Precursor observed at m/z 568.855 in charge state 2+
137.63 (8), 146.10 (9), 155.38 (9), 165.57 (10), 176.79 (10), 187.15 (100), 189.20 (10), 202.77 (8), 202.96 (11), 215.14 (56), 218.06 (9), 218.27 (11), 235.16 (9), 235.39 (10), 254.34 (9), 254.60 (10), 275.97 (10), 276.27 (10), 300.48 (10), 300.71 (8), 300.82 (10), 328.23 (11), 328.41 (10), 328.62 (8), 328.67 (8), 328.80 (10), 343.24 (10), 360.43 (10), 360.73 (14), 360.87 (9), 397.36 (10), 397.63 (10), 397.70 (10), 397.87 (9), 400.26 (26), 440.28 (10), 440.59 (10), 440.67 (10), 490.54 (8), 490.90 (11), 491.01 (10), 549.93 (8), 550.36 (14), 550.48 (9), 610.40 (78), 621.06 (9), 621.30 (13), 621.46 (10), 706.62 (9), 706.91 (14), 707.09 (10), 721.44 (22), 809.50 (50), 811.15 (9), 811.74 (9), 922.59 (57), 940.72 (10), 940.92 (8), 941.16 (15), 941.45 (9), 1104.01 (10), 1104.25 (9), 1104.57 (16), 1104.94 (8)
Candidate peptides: {"TLLAQPLGPVK": "high"}
Modifications: none
Formula: C53H93N13O14
Theoretical neutral mass: 1135.6965 Da
Intensity explained: 43%
Bond coverage: 5 of 10
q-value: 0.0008
Measured neutral mass: 1135.695 Da
Order not shown by the fragments: T1-L2, A4-Q5, P6-L7, P9-K11
Peak labels: a2 at 187.15; b2 at 215.14; b3 at 328.23; y3 at 343.24; y4 at 400.26; y6 at 610.40; y7-NH3 at 721.44; y8 at 809.50; y9 at 922.59

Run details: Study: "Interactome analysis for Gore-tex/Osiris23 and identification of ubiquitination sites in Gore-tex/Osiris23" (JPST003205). Sample species: Drosophila melanogaster. The sample: strain: Schneider 2 (S2) cells; material: cultured cells; medium: Sf-900II serum-free medium. The peptides come from proteins digested with trypsin.